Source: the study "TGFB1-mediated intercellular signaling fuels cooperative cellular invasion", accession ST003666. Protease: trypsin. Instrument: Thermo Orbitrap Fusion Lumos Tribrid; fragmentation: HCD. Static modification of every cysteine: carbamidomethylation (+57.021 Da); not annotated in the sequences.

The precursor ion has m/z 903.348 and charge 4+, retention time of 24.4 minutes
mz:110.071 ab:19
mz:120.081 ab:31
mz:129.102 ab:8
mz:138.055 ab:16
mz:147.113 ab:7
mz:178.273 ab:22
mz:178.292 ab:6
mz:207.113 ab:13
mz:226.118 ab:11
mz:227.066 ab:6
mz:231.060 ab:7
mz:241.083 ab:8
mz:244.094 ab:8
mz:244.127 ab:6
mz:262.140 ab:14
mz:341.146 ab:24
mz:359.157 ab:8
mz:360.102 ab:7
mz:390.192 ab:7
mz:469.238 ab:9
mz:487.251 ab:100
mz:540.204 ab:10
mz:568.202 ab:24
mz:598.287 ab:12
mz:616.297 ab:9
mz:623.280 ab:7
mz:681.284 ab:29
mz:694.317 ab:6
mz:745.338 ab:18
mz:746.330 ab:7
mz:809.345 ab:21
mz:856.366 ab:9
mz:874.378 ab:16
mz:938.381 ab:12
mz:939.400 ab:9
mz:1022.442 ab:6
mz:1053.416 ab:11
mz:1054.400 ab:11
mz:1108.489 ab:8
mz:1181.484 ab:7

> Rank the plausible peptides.
DDEAHLQEDQGEEECFHDCSASFEEEPGADK
Estimated confidence: high
Alternative assignments: n/a

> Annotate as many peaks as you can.
Imm-H (110.071) | Imm-F (120.081) | y1-18 (129.102) | y1 (147.113) | int(PGA) (226.118) | b2 (231.060) | int(DQ) (244.094) | y5^2+ (244.127) | y2 (262.140) | b6^2+ (341.146) | b3 (360.102) | y4 (390.192) | y5-18 (469.238) | y5 (487.251) | a5 (540.204) | b5 (568.202) | y6-18 (598.287) | y6 (616.297) | b6 (681.284) | y7 (745.338) | b7 (809.345) | y8-18 (856.366) | y8 (874.378) | b8 (938.381) | b9 (1053.416) | y10 (1108.489) | b10 (1181.484)